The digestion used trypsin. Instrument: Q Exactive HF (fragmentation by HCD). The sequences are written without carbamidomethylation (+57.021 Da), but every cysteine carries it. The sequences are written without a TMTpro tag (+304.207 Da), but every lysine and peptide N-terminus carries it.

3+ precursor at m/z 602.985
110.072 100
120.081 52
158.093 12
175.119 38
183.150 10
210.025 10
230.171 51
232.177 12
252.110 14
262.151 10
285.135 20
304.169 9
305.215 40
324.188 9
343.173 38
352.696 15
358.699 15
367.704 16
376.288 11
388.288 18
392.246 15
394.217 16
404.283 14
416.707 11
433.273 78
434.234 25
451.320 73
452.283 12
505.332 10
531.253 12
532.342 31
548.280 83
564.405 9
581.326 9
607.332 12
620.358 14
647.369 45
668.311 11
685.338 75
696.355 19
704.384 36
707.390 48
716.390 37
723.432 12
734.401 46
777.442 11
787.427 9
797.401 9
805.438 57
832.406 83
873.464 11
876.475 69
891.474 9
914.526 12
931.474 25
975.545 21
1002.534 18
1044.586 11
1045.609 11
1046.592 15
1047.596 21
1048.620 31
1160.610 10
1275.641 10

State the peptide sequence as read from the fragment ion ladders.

Charge 3+ and m/z 602.985 put the neutral mass of the precursor at 1805.933 Da.

The y-ion series, read from the C-terminus, with a start of 19.018 (water plus a proton):
y1 175.119: +156.101 = R
y? 434.234: +259.115 = a gap that may be C(+57.02) + V, or M + Q (this step gives no order)
y? 548.280: +114.046 = N
y? 685.338: +137.058 = H
y? 832.406: +147.068 = F
y? 931.474: +99.068 = V
Mass difference, last y ion to MH+: 875.47 = an unresolved gap

b ladder, starting at 1.007 for a proton, read from the N-terminus:
b1 433.273: +432.266 = Q with the terminal +304.21
b2 532.342: +99.069 = V
b3 647.369: +115.027 = D
b4 734.401: +87.032 = S
b5 805.438: +71.037 = A
b6 876.475: +71.037 = A
b7 975.545: +99.070 = V

Reading, N- to C-terminus: QVDSAAVFHN<gap 259.115>R (unresolved stretches are given as masses).

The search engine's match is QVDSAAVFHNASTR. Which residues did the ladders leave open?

AST accounts for the 259.115 gap (calc. 259.117).
The peptide's calculated mass is 1805.934 Da.

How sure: confident
What each peak is: 110.072 imm(H), 832.406 y7, 548.280 y5, 433.273 b1, 685.338 y6, 876.475 b6, 805.438 b5, 120.081 imm(F), 734.401 b4, 647.369 b3, 305.215 intact tag, 343.173 y6(2+), 175.119 y1, 716.390 b4-H2O, 532.342 b2, 931.474 y8, 434.234 y4, 975.545 b7, 285.135 FH internal, 252.110 HN internal, 531.253 y5-NH3, 158.093 y1-NH3, 416.707 y7(2+), 777.442 a5, 668.311 y6-NH3, 787.427 b5-H2O